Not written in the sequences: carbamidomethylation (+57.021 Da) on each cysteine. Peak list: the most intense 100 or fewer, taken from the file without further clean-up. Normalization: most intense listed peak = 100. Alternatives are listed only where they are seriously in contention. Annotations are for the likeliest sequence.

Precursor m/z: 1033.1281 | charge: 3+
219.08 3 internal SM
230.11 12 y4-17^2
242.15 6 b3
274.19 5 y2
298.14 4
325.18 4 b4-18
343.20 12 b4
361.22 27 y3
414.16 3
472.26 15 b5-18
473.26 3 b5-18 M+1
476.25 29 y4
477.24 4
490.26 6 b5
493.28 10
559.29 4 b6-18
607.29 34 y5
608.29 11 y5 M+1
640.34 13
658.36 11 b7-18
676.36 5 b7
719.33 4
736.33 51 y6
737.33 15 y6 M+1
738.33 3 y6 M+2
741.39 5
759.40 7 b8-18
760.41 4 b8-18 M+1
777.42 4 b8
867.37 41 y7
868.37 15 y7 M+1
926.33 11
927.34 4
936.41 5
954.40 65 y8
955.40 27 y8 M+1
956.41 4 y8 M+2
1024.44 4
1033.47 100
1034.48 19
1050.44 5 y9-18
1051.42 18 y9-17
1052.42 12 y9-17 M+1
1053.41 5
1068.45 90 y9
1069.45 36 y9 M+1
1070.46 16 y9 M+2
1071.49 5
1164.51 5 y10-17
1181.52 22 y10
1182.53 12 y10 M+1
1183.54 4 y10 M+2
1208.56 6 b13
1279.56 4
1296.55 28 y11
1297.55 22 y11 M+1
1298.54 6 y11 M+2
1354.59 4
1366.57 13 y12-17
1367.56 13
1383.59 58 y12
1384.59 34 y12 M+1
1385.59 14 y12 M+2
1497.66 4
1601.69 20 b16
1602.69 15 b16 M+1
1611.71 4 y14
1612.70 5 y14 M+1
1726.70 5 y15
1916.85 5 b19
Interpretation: GLATFSVTGGSETYDDLSDLNSMEMDSVR
Reliability: very strong
Modifications: none
Theoretical neutral mass: 3096.3540 Da
Precursor mass error: +2.7 ppm
Explained intensity: 80%
Bonds covered: 20 of 28
Observed mass: 3096.362 Da
Order taken from the database: G1-A3, S6-V7, G9-T13, V28-R29

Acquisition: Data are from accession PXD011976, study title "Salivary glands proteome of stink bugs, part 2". The material is from Nezara viridula. Sample details: material: salivary glands; sex and stage: mature female; extract: soluble protein extract, trypsin digest. Cleaved with trypsin. Data were collected on Q Exactive Plus.